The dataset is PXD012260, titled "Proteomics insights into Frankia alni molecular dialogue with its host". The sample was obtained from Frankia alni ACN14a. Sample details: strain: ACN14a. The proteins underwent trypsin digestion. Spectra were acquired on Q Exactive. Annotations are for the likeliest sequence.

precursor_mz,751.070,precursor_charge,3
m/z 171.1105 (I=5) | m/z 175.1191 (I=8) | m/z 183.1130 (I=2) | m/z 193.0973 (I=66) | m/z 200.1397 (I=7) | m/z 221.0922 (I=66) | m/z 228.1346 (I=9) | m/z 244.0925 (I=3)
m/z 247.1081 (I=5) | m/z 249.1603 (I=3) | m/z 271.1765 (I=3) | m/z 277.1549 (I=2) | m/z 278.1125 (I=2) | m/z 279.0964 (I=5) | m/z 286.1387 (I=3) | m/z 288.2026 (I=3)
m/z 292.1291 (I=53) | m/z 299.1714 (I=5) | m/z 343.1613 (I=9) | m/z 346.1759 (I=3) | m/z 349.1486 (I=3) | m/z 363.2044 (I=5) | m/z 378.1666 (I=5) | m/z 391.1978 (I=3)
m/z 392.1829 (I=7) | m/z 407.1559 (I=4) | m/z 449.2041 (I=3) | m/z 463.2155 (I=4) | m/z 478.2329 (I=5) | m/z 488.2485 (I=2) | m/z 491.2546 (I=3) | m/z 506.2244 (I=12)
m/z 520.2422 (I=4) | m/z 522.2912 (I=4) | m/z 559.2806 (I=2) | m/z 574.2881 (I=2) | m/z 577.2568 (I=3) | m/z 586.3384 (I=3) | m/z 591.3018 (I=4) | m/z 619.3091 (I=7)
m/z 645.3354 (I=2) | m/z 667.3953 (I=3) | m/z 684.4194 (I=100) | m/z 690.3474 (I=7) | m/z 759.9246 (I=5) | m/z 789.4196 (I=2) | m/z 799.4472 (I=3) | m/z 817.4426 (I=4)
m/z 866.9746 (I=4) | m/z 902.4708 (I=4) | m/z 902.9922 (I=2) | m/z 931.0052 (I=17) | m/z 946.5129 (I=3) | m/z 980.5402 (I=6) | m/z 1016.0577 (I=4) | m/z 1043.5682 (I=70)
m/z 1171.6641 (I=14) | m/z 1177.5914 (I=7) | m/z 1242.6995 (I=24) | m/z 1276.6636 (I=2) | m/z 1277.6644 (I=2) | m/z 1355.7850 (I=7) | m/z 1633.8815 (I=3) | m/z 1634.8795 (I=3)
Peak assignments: y1 = 175.12, a2 = 193.10, AK internal = 200.14, b2 = 221.09, AVG internal = 228.13, YI-28 internal = 249.16, y2-17 = 271.18, YI internal = 277.15, DY internal = 279.10, AVD internal = 286.14, y2 = 288.20, b3 = 292.13, AVGA internal = 299.17, GAVD internal = 343.16, a4 = 363.20, VDY internal = 378.17, b4 = 391.20, DYI internal = 392.18, AVDY internal = 449.20, DYIA internal = 463.22, KPFD internal = 488.25, y8^2+ = 522.29, y9^2+ = 586.34, y5-17 = 667.40, y5 = 684.42, y12^2+ = 759.92, y6 = 799.45, y13^2+ = 817.44, y14^2+ = 866.97, y16^2+ = 931.01, y7 = 946.51, y17^2+ = 980.54, y18^2+ = 1016.06, y8 = 1043.57, y9 = 1171.66, y10 = 1242.70, y11 = 1355.79, y13 = 1633.88, y13 isotope = 1634.88
Proposed peptide: GYAVGAVDYIAKPFDPWLLR
Assignment confidence: 0.99
Mods: none | Molecular formula: C109H159N25O27 | Monoisotopic mass: 2250.1837 Da | Backbone bonds with an ion: 15 of 19 | Organism: Frankia alni | Stretches of unproven order: G1-Y2, G5-A6, P16-L18